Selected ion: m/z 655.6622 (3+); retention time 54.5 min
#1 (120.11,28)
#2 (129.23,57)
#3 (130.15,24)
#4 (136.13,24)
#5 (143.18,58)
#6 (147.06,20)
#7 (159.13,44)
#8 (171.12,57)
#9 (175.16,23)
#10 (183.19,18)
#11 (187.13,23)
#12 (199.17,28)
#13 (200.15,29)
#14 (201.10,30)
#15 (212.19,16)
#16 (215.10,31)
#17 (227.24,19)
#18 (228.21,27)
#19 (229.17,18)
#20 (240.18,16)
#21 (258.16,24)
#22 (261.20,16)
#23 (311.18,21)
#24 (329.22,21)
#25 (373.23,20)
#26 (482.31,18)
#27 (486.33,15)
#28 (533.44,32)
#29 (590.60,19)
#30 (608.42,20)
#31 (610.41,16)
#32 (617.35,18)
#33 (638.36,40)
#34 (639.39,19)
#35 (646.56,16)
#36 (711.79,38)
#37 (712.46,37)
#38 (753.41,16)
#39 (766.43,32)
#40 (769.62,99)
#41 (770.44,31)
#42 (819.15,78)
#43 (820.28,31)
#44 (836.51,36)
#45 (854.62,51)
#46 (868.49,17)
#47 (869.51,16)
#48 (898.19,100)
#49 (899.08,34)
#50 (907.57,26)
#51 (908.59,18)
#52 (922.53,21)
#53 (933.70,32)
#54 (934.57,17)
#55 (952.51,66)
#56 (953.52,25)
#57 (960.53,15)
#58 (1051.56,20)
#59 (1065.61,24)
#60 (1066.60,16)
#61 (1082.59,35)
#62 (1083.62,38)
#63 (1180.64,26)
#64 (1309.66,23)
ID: VASAVDIEDLGEKGVFC(+57.02)R, confident, 99%
Modified residues: carbamidomethylation on C17
Elemental formula: C84H137N23O29S
Precursor mass error: -1.3 ppm
Bonds covered: 14 of 17
Ions assigned: 120.11 F immonium | 143.18 a(2) | 171.12 b(2) | 175.16 y(1) | 240.18 b(3)-H2O | 258.16 b(3) | 311.18 b(4)-H2O | 329.22 b(4) | 482.31 y(3) | 533.44 y(9) 2+ | 638.36 y(5) | 639.39 y(5) isotope | 646.56 y(11)-H2O 2+ | 711.79 y(12) 2+ | 766.43 y(6) | 769.62 y(13) 2+ | 819.15 y(14) 2+ | 854.62 y(15) 2+ | 898.19 y(16) 2+ | 933.70 y(17) 2+ | 952.51 y(8) | 953.52 y(8) isotope | 1065.61 y(9) | 1066.60 y(9) isotope | 1180.64 y(10) | 1309.66 y(11)

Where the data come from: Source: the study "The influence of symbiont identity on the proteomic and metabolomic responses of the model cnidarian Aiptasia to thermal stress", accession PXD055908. The material is from Exaiptasia diaphana. Experimental condition: material: host tissue fraction (symbionts removed). Digestion protease: trypsin. Instrument: Orbitrap Fusion Lumos (fragmentation by HCD). Fragment tolerance: 0.5 m/z.